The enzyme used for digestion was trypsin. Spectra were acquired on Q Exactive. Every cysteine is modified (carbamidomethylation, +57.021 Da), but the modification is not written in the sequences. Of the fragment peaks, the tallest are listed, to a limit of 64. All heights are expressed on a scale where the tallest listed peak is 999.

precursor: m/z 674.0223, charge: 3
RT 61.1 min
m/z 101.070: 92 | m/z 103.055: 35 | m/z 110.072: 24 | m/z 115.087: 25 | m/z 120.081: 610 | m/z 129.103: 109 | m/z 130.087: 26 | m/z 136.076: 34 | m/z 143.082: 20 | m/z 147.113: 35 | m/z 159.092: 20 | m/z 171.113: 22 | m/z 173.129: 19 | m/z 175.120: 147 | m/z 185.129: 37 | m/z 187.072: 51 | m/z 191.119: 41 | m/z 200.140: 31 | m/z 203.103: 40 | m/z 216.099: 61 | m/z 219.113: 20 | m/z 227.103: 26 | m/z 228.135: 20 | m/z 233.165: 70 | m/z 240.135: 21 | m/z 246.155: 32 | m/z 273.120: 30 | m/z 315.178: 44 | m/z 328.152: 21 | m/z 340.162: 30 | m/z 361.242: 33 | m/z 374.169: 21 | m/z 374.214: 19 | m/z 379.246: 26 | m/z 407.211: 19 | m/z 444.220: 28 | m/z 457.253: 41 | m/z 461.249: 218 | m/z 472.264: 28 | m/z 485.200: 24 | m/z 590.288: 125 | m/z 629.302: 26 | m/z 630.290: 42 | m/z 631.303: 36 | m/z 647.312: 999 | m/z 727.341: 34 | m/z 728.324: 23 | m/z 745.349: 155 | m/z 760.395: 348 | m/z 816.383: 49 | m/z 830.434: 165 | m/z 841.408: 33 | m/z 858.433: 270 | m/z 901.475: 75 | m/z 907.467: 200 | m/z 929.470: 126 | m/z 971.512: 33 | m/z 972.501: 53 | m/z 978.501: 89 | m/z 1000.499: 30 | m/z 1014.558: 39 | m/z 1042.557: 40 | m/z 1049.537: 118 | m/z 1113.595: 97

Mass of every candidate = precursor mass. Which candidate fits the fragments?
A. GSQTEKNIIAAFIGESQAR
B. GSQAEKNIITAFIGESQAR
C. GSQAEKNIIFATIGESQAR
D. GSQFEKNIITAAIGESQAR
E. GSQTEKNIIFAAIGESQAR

Answer: A, GSQTEKNIIAAFIGESQAR.

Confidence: very high, 99%
Annotation: 101.070 [imm Q] | 115.087 [int AA-CO] | 120.081 [imm F] | 143.082 [int AA] | 171.113 [int IG] | 175.120 [y1] | 185.129 [int IA] | 187.072 [int GE] | 191.119 [int AF-CO] | 200.140 [int NI-CO] | 216.099 [int SQ] | 219.113 [int AF] | 228.135 [int NI] | 246.155 [y2] | 273.120 [b3] | 374.169 [b4] | 374.214 [y3] | 444.220 [y4-NH3] | 461.249 [y4] | 485.200 [b5-H2O] | 590.288 [y5] | 629.302 [y6-H2O] | 630.290 [y6-NH3] | 631.303 [b6] | 647.312 [y6] | 727.341 [b7-H2O] | 728.324 [b7-NH3] | 745.349 [b7] | 760.395 [y7] | 830.434 [a8] | 841.408 [b8-NH3] | 858.433 [b8] | 907.467 [y8] | 971.512 [b9] | 978.501 [y9] | 1014.558 [a10] | 1042.557 [b10] | 1049.537 [y10] | 1113.595 [b11]